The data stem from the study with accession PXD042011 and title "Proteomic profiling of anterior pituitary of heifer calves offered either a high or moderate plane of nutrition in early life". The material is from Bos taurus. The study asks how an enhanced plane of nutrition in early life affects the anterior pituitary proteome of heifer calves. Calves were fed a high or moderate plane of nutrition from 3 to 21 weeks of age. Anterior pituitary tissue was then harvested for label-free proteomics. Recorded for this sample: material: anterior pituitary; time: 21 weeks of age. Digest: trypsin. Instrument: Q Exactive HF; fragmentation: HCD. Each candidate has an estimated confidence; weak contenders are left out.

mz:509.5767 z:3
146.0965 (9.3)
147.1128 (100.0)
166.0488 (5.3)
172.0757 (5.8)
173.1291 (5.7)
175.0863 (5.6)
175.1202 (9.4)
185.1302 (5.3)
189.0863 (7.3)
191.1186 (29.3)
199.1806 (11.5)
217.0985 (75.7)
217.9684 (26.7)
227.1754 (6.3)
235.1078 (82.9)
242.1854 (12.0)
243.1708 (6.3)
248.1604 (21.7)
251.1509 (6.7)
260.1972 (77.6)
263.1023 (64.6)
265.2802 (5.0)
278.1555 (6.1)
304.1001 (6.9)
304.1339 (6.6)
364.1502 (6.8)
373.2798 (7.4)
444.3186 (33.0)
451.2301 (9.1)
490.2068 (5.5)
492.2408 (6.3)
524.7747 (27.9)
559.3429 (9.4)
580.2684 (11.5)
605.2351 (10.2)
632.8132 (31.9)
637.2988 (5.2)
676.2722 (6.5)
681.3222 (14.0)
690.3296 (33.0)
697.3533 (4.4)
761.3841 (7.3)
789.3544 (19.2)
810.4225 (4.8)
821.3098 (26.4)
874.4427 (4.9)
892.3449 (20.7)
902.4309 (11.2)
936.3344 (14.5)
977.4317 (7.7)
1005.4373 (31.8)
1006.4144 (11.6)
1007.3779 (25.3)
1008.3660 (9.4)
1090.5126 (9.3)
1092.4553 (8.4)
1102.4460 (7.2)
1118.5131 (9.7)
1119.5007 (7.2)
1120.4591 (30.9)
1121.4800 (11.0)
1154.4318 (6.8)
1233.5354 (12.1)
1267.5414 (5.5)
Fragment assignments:
147.11  y1 +K
260.20  y2 +L
373.28  y3 +L
444.32  y4 +A
559.34  y5 +D
524.77  y9^2
632.81  y11^2 +TN(deam)
690.33  y12^2 +D
263.10  b2 +FD
364.15  b3 +T
1154.43  b10
1267.54  b11 +L
242.19  y2-H2O
243.17  y2-NH3
681.32  y12-H2O^2
235.11  a2
185.13  int. AL
199.18  int. LL-CO
227.18  int. LL
490.21  int. N(deam)MRS
Putative peptide: FDTN(deam)MRSDDALLK
Probability: 0.98
Other possibilities: n/a
Chemical formula: C64H103N17O24S
Calculated mass: 1525.7083 Da
Precursor neutral mass: 1525.708 Da